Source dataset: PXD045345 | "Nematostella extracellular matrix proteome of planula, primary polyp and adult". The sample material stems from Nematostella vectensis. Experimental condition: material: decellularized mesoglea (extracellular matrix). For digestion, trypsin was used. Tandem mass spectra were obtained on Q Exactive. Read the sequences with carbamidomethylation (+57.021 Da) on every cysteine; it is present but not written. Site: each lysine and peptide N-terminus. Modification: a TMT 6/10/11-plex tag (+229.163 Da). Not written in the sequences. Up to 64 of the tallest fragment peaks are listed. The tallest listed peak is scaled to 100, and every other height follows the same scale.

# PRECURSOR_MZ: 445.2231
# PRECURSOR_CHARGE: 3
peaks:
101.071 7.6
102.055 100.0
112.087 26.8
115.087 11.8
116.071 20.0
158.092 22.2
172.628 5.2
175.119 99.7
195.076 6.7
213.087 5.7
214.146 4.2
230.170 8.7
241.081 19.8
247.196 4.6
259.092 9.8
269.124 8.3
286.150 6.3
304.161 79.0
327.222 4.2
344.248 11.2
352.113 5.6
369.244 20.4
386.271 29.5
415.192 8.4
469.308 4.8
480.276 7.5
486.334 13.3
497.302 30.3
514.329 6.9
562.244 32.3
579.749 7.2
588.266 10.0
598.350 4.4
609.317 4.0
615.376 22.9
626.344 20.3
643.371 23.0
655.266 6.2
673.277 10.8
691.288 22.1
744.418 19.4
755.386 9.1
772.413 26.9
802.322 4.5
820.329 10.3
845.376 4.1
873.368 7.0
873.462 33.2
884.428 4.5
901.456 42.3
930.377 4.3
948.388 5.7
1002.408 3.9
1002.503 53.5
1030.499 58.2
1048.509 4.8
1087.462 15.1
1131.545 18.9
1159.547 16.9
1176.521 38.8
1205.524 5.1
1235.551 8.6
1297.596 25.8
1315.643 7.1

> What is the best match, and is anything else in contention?
RQEEEEER
Confidence in the match: confident
Other candidates: none

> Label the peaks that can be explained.
102.055 imm. E
175.119 y1
304.161 y2
1030.499 b6
1002.503 a6
901.456 b5
873.462 a5
562.244 y4
497.302 b2-17
386.271 b1
772.413 b4
112.087 imm. R-17
643.371 b3
615.376 a3
158.092 y1-17
691.288 y5
626.344 b3-17
241.081 EE-18 internal
744.418 a4
1131.545 a7
1159.547 b7
486.334 a2
673.277 y5-18
820.329 y6
259.092 EE internal
755.386 b4-17
230.170 whole tag
415.192 y3-18
101.071 imm. Q
514.329 b2
286.150 y2-18
948.388 y7
884.428 b5-17
802.322 y6-18
930.377 y7-18

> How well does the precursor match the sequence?
m/z (calc) = 445.2230; error = +0.2 ppm.

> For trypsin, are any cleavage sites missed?
1, C-terminal to R1.

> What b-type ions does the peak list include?
b1, b2, b3, b4, b5, b6 and b7.